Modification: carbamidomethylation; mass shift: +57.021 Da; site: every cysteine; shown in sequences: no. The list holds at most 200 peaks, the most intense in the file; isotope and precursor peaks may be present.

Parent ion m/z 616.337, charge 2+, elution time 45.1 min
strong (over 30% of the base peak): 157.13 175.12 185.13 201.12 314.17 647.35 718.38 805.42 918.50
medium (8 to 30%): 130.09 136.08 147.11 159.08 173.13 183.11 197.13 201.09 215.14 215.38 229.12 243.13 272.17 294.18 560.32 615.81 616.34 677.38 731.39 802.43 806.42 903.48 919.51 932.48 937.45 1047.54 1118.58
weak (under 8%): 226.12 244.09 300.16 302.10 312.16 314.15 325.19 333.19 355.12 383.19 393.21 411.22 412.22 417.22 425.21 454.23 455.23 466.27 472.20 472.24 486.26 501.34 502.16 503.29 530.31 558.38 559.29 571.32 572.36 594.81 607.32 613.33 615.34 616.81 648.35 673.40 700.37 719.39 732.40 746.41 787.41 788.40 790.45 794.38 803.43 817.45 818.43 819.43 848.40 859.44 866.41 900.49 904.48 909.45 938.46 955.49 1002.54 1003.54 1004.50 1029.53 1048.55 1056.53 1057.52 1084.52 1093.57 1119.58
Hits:
  LAELSASGGLGTR - high
PTMs: none | Theoretical neutral mass: 1230.6568 Da | Bond coverage: 10 of 12 | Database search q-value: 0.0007 | Observed mass: 1230.659 Da | Residues the ladder does not order: G9-L10, G11-T12
Ions assigned: a2 = 157.13; internal SA = 159.08; internal LS-CO = 173.13; y1 = 175.12; internal LS-H2O = 183.11; b2 = 185.13; internal AE = 201.09; internal LS = 201.12; internal EL-CO = 215.14; internal EL = 243.13; b3 = 314.17; y3 = 333.19; y5-NH3 = 486.26; y5 = 503.29; y6 = 560.32; prec-H2O^2 = 607.32; y7 = 647.35; y7 iso1 = 648.35; y8 = 718.38; y8 iso1 = 719.39; y9-H2O = 787.41; y9-H2O iso1 = 788.40; y9 = 805.42; y9 iso1 = 806.42; y10-H2O = 900.49; y10 = 918.50; y10 iso1 = 919.51; y11-H2O = 1029.53; y11 = 1047.54; y11 iso1 = 1048.55; y12 = 1118.58; y12 iso1 = 1119.58

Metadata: The sample: organism: Homo sapiens (ancient); material: dental calculus; extract: demineralized, SP3 protein extraction. Digestion of the proteins employed trypsin. Note that the instrument was Q Exactive.